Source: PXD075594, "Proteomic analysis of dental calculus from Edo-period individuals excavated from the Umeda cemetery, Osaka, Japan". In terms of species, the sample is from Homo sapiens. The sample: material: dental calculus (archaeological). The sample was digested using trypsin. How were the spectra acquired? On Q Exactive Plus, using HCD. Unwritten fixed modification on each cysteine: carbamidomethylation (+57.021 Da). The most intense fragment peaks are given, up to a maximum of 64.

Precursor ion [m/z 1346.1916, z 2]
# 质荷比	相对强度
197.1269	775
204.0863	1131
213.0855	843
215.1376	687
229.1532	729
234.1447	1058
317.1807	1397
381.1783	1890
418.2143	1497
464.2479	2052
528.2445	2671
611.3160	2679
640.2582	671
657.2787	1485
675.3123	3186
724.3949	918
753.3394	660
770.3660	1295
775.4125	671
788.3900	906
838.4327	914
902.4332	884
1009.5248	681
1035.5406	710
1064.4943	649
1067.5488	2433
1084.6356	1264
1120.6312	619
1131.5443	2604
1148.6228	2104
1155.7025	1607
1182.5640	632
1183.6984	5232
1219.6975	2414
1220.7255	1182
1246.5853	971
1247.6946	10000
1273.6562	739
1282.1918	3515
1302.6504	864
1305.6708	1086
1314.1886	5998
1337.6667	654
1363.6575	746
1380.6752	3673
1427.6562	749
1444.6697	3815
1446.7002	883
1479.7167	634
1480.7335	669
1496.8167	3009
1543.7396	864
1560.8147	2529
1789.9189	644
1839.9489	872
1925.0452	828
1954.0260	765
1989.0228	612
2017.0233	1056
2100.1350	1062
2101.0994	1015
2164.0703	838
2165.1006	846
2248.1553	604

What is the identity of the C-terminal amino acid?
Lysine, K.

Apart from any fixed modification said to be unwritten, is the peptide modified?
Yes. On the peptide: oxidation on M7 and oxidation on M20.

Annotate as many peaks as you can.
- y2, 234.1447
- y3-CH4SO, 317.1807
- y3, 381.1783
- b3, 418.2143
- y4-CH4SO, 464.2479
- y4, 528.2445
- y5-CH4SO, 611.3160
- int PTDTQN, 657.2787
- y5, 675.3123
- y6-CH4SO, 724.3949
- b6, 775.4125
- y6, 788.3900
- y7, 902.4332
- b8, 1035.5406
- y9-CH4SO, 1067.5488
- a9, 1120.6312
- y9, 1131.5443
- b9, 1148.6228
- y10-CH4SO, 1182.5640
- b10-CH4SO, 1183.6984
- a10, 1219.6975
- y10, 1246.5853
- b10, 1247.6946
- precursor-CH4SO^2, 1314.1886
- precursor-NH3^2, 1337.6667
- y12-CH4SO, 1380.6752
- y12-NH3, 1427.6562
- y12, 1444.6697
- b13-CH4SO, 1496.8167
- y13, 1543.7396
- b13, 1560.8147
- b15, 1789.9189
- b17, 2017.0233

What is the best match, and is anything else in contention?
FNRPFLM(ox)IIVPTDTQNIFFM(ox)SK
How sure: 0.99

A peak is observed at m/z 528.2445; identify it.
That peak, m/z 528.2445, is y4: the last 4 residues (FMSK), charge 1+.